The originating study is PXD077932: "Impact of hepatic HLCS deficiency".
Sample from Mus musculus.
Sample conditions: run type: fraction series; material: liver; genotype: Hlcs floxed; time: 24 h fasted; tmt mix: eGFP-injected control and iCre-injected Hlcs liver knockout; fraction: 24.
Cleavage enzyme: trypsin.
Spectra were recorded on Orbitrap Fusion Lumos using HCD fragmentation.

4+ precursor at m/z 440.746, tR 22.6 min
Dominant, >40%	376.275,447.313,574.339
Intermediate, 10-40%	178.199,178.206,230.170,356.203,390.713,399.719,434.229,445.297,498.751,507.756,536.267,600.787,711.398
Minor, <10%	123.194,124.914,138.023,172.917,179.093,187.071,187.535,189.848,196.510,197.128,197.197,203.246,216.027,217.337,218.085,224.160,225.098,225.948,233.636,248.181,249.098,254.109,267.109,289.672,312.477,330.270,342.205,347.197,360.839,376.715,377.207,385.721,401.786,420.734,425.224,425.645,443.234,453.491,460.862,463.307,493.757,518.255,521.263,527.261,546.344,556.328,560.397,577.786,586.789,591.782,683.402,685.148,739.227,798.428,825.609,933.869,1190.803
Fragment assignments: y1 at 376.275; y2 at 447.313; y2²⁺ at 224.160; y3 at 560.397; b2 at 445.297; b3 at 574.339; b4 at 711.398; b4²⁺ at 356.203; b5 at 798.428; b5²⁺ at 399.719; b6²⁺ at 443.234; b7²⁺ at 507.756; b8²⁺ at 536.267; b9²⁺ at 600.787; b3-H2O at 556.328; b4-H2O²⁺ at 347.197; b5-H2O²⁺ at 390.713; b6-H2O²⁺ at 434.229; b7-H2O²⁺ at 498.751; b8-H2O²⁺ at 527.261; b9-H2O²⁺ at 591.782; a1 at 330.270; a3 at 546.344; a4 at 683.402; internal EG at 187.071; internal HS at 225.098; internal EH-H2O at 249.098; internal EH at 267.109; intact tag at 230.170
Candidate: K(+229.16)SEHSSEGELAK(+229.16) (prob. 90%); or (+229.16)-KSEHSSEGELAK(+229.16) (prob. 5%)
The site of the modification is ambiguous.
Monoisotopic mass: 1758.9518 Da
Share of listed intensity explained: 74%
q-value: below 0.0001
From protein: Basigin (Bsg, P18572)
Taxon: Mus musculus
Observed mass: 1758.955 Da
Residues whose order the peaks leave open: K1-S2